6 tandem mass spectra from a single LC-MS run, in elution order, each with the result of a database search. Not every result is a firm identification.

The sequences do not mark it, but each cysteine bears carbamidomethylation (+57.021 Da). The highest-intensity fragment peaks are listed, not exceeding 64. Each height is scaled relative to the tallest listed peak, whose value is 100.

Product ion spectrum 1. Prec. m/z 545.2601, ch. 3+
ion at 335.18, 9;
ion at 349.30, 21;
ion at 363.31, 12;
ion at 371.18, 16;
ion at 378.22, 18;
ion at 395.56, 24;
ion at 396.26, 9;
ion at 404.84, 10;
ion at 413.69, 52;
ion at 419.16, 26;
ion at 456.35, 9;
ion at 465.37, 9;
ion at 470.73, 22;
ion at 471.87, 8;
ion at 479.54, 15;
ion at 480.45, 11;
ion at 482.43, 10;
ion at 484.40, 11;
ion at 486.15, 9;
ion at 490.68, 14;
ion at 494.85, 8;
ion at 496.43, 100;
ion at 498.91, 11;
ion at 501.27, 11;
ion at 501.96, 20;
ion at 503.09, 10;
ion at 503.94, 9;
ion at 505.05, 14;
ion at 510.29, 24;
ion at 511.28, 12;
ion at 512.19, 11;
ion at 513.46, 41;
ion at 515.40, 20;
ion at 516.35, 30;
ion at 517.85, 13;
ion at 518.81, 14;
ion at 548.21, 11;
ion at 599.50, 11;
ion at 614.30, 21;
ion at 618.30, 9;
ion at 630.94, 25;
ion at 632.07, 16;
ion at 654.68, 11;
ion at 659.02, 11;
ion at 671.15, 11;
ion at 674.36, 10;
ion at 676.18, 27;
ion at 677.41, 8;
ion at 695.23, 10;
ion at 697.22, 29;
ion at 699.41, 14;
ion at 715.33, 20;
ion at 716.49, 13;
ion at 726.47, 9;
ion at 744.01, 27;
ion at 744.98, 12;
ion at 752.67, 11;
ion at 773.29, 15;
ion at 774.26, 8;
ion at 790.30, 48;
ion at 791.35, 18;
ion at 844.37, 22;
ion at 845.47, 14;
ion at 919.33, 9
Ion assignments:
419.16 y4
548.21 y5
790.30 y7
919.33 y8
371.18 b3
486.15 b4
614.30 b5
715.33 b6
844.37 b7
413.69 b7-H2O++
791.35 y7 13C
845.47 b7 13C
Hits:
1. KIEN[Deamidated]QTENQENSAK (85%)
2. KIENQ[Deamidated]TENQENSAK (10%)
Localization is not certain.
Bonds covered: 7 of 13 | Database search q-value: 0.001 | Observed mass: 1632.758 Da

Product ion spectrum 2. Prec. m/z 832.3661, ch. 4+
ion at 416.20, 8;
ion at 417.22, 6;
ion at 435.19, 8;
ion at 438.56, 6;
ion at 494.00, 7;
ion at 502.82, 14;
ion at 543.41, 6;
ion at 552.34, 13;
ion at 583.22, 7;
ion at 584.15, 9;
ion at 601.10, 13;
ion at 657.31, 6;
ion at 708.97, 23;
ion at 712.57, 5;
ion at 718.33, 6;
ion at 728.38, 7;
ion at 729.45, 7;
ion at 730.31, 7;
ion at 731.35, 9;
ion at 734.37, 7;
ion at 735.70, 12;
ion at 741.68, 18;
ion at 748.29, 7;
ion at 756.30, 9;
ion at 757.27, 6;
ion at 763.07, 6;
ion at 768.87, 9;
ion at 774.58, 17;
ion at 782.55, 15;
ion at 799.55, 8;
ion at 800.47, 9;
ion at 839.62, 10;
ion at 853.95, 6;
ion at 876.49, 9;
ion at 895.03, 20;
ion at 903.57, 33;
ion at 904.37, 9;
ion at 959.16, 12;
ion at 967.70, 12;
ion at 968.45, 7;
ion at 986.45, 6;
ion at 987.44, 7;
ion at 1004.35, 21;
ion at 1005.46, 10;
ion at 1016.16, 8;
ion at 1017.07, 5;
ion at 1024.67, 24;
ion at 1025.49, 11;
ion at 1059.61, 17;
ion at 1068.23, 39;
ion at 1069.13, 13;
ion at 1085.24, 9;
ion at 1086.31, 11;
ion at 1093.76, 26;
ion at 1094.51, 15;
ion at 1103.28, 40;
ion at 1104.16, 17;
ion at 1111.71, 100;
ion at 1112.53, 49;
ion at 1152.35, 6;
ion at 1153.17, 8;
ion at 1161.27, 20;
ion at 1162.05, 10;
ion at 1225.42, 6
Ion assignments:
708.97 y12++
782.55 y13++
839.62 y14++
903.57 y15++
967.70 y16++
1024.67 y17++
1068.23 y18++
1111.71 y19++
1161.27 y20++
774.58 y20+++
601.10 b5
748.29 b6
1004.35 b8
1103.28 b9
583.22 b5-H2O
584.15 b5-NH3
986.45 b8-H2O
987.44 b8-NH3
1086.31 b9-NH3
1005.46 b8 13C
1104.16 b9 13C
Hits:
1. QNQDDFQQVSSNQQNFGQNQQNQSGYHR selected as M+2 (55%)
2. QNQDDFQQVSSN[Deamidated]QQNFGQNQQNQSGYHR selected as M+1 (10%)
3. QNQDDFQQVSSNQQN[Deamidated]FGQNQQNQSGYHR selected as M+1 (10%)
The extra dalton could be deamidation or an isotope peak.
Observed mass: 3325.435 Da (M+2 peak)

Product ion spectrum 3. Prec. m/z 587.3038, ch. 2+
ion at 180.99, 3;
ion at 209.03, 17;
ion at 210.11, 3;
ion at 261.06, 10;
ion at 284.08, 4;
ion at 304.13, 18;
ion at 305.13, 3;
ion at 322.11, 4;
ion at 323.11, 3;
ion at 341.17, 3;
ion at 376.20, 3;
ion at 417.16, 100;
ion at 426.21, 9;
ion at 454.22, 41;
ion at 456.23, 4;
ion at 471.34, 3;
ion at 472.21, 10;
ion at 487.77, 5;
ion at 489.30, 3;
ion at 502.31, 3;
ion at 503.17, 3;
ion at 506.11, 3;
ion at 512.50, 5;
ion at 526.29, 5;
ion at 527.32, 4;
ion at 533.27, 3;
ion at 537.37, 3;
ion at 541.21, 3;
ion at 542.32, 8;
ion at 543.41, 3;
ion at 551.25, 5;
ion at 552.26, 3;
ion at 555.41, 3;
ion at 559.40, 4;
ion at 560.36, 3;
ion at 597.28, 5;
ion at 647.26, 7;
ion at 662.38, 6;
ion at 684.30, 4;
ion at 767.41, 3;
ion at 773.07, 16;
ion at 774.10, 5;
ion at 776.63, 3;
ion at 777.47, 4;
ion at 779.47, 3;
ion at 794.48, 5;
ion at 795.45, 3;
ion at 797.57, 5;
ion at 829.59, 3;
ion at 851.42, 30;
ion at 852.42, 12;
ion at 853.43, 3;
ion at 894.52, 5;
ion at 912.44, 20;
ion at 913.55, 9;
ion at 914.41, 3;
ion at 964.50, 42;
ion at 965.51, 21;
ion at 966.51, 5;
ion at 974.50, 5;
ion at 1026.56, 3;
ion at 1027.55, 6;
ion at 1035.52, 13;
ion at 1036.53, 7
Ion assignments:
261.06 y2
376.20 y3
489.30 y4
647.26 y6
794.48 y7
851.42 y8
426.21 y8++
964.50 y9
1035.52 y10
209.03 b2
322.11 b3
526.29 b5
597.28 b6
684.30 b7
912.44 b9
1026.56 b10
471.34 y4-H2O
472.21 y4-NH3
417.16 y8-H2O++
304.13 b3-H2O
779.47 b8-H2O
894.52 b9-H2O
795.45 y7 13C
852.42 y8 13C
913.55 b9 13C
965.51 y9 13C
1036.53 y10 13C
Hits:
1. HALGFASLDNK selected as M+1 (90%)
Bonds covered: 10 of 10 | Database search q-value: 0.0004 | Observed mass: 1172.593 Da (M+1 peak)

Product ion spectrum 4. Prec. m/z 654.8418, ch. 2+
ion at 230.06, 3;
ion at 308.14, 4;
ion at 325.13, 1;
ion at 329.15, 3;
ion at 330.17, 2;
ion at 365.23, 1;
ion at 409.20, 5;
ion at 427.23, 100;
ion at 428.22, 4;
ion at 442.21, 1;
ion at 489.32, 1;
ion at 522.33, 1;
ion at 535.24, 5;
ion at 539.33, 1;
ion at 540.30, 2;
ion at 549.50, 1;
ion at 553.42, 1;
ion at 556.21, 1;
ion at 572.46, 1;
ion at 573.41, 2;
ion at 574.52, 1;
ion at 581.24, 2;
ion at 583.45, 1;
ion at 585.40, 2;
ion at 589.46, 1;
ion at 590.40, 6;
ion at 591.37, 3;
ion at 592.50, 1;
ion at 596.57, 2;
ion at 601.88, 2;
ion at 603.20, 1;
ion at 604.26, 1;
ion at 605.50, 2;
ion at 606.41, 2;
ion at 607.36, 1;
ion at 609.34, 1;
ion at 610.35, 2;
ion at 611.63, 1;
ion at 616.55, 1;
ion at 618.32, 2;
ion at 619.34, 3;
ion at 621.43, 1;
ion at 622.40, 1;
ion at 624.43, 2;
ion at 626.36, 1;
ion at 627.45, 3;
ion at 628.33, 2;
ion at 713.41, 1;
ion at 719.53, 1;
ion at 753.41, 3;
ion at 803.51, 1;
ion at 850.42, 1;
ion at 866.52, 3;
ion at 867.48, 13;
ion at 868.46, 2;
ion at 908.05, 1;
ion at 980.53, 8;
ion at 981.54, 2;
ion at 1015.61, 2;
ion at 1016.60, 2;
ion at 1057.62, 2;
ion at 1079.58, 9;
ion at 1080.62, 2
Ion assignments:
590.40 y5
753.41 y6
867.48 y7
980.53 y8
1079.58 y9
230.06 b2
329.15 b3
591.37 y5 13C
868.46 y7 13C
981.54 y8 13C
1080.62 y9 13C
Hits:
1. TQVINYTNN[Deamidated]LK (50%)
2. TQVINYTN[Deamidated]NLK (45%)
Localization is not certain.
Observed mass: 1307.669 Da

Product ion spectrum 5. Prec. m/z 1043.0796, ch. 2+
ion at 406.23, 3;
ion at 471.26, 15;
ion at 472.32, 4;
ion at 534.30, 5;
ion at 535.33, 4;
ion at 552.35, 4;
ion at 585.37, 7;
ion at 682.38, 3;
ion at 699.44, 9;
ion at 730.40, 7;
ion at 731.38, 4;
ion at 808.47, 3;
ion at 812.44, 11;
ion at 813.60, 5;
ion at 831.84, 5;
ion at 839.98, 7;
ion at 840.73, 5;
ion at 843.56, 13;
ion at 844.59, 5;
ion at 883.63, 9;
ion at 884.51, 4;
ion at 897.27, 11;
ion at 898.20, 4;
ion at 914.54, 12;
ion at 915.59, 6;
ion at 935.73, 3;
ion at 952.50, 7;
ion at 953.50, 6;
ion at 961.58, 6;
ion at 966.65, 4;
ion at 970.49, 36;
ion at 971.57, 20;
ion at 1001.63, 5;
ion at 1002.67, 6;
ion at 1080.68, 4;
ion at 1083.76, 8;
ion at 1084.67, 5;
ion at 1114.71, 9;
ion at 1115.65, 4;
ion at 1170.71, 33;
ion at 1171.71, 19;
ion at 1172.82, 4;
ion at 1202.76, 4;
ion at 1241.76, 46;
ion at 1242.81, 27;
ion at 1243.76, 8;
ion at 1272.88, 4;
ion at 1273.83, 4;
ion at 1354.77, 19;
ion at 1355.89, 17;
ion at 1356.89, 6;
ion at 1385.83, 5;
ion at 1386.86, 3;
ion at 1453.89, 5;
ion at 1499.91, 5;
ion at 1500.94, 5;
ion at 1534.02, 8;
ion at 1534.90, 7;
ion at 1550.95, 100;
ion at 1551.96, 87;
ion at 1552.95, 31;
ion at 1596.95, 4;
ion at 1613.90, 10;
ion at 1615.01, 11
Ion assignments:
471.26 y4
585.37 y5
699.44 y6
812.44 y7
883.63 y8
970.49 y9
1083.76 y10
1170.71 y11
1241.76 y12
1354.77 y13
1453.89 y14
1550.95 y15
839.98 y16++
897.27 y17++
406.23 b3
534.30 b4
730.40 b6
843.56 b7
914.54 b8
1001.63 b9
1114.71 b10
1272.88 b12
1385.83 b13
1499.91 b14
1613.90 b15
682.38 y6-NH3
1596.95 b15-NH3
472.32 y4 13C
731.38 b6 13C
813.60 y7 13C
844.59 b7 13C
884.51 y8 13C
915.59 b8 13C
971.57 y9 13C
1084.67 y10 13C
1115.65 b10 13C
1171.71 y11 13C
1242.81 y12 13C
1273.83 b12 13C
1355.89 y13 13C
1386.86 b13 13C
1500.94 b14 13C
1551.96 y15 13C
1615.01 b15 13C
Hits:
1. YQNKPVIASISALNNPNLK selected as M+1 (50%)
2. YQNKPVLASISALNNPNLK selected as M+1 (50%)
The sequence fits with Ile and with Leu.
Observed mass: 2084.145 Da (M+1 peak)

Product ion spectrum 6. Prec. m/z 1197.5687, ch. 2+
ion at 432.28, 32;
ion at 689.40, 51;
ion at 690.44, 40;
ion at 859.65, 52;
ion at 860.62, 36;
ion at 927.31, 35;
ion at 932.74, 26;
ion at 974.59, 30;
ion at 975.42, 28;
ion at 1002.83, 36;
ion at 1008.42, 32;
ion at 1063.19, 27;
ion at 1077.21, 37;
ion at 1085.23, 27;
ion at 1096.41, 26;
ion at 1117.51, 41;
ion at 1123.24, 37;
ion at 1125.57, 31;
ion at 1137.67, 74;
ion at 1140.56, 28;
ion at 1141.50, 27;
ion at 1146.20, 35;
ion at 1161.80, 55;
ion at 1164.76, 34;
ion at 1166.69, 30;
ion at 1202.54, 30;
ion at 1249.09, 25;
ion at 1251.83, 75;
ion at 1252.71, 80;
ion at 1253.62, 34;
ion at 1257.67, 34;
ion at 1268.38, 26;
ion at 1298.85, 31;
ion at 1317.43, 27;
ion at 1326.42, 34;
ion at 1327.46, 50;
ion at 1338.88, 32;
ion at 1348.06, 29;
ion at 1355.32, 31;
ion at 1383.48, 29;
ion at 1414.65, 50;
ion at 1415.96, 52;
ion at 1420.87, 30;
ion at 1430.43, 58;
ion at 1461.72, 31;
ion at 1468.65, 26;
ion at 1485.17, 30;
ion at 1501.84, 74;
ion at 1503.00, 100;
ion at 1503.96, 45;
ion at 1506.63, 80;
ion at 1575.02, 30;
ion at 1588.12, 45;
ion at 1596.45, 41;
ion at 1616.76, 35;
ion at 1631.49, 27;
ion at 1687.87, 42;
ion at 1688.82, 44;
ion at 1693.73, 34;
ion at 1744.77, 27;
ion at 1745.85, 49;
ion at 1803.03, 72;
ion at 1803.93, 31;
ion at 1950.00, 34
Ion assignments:
432.28 y4
689.40 y7
859.65 y9
974.59 y10
1137.67 y11
1252.71 y12
1415.96 y13
1503.00 y14
1745.85 y16
1803.03 y17
1950.00 y18
1744.77 b17-NH3
860.62 y9 13C
1253.62 y12 13C
1503.96 y14 13C
1803.93 y17 13C
Hits:
1. TGGLDFGGWSYDYN[Deamidated]GIGTVLDGK selected as M+1 (90%)
Bonds covered: 11 of 22 | Observed mass: 2393.123 Da (M+1 peak)

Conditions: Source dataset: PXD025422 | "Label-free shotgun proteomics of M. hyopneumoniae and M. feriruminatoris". Organisms in this study: Mesomycoplasma hyopneumoniae 232 and Mycoplasma feriruminatoris. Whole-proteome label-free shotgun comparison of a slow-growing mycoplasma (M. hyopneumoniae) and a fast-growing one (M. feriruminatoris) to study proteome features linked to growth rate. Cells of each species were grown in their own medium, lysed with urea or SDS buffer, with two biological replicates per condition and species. Experimental condition: strain: 232; material: cells; medium: Hayflick medium without glucose with 0.5% sodium pyruvate; time: 48 h growth. Enzyme used for proteolysis: trypsin. Instrument and fragmentation method: LTQ Orbitrap Velos, CID. Expect fragment mass errors of up to 0.5 m/z.